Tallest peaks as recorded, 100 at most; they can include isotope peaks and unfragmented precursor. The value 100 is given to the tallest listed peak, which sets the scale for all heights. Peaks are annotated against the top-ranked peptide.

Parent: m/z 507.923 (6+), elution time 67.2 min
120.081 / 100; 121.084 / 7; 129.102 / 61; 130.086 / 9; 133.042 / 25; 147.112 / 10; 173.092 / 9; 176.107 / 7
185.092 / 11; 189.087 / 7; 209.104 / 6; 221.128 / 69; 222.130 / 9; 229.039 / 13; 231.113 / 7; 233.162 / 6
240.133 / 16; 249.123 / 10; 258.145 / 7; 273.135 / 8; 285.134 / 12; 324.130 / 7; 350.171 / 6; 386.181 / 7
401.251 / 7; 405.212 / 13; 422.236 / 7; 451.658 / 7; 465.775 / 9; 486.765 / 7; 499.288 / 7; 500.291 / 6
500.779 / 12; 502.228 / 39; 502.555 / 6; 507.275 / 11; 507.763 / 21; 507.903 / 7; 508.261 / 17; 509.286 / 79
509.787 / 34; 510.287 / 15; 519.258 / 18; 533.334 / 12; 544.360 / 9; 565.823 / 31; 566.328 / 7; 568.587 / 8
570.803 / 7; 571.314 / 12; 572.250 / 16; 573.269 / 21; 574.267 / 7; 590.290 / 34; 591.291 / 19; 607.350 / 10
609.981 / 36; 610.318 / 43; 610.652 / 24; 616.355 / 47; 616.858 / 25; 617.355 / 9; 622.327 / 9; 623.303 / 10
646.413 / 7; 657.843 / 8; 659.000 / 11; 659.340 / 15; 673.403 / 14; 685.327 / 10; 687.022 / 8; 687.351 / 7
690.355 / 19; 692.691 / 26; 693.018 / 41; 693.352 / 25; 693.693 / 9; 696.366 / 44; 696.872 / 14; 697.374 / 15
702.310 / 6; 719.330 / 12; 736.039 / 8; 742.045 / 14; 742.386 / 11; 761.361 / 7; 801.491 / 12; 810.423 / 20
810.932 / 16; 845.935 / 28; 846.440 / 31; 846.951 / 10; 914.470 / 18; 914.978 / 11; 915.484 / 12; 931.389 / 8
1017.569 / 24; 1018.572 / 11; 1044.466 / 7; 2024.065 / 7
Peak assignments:
  120.081 imm F
  221.128 int(TF-CO)
  129.102 y1-H2O
  616.355 y10++
  696.366 y11++
  610.318 y15+++ isotope
  502.228 b4-NH3
  609.981 y15+++
  590.290 b5
  846.440 y14++ isotope
  565.823 y9++
  845.935 y14++
  692.691 y17+++
  616.858 y10++ isotope
  133.042 imm C(cam)
  1017.569 y8
  610.652 y15+++ 2nd isotope
  573.269 b5-NH3
  810.423 y13++
  591.291 b5 isotope
  914.470 y15++
  519.258 b4
  240.133 b2-H2O
  810.932 y13++ isotope
  659.340 y16+++ isotope
  697.374 y11++ 2nd isotope
  696.872 y11++ isotope
  673.403 y5
  405.212 b3
  285.134 int(FH)
  801.491 y6
  500.779 y8-NH3++
  915.484 y15++ 2nd isotope
  719.330 b6
  914.978 y15++ isotope
  1018.572 y8 isotope
  659.000 y16+++
  607.350 y10-H2O++
  249.123 int(TF)
  147.112 y1
  222.130 int(TF-CO) isotope
  617.355 y10++ 2nd isotope
  130.086 y1-NH3
  465.775 y7++
  544.360 y4
  324.130 int(HAD)
  566.328 y9++ isotope
  574.267 b5-NH3 isotope
  258.145 b2
  401.251 y6++
  121.084 imm F isotope
  231.113 int(TF-H2O)
  386.181 int(TFH)
  702.310 b6-NH3
  350.171 int(TFT)
  209.104 int(HA)
ID: KEFNAETFTFHADIC(+57.02)TLSEKERQIK
Probability correct: 0.99
PTMs: carbamidomethylation on C15; Calculated monoisotopic mass: 3041.4917 Da; Intensity explained: 67%; Protein match: Albumin (ALB, P02768); Residues: 524-548; Taxon: Homo sapiens; Stretches of unproven order: K1-E2, T7-F8, D13-I14, R22-I24

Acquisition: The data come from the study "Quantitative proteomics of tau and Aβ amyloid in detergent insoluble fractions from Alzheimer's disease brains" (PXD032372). The specimen is from Homo sapiens. Recorded for this sample: material: frontal cortex; clinical group: Alzheimer's disease. The protein sample was treated with Lys-N for digestion. Recorded with HCD fragmentation (instrument: Orbitrap Eclipse).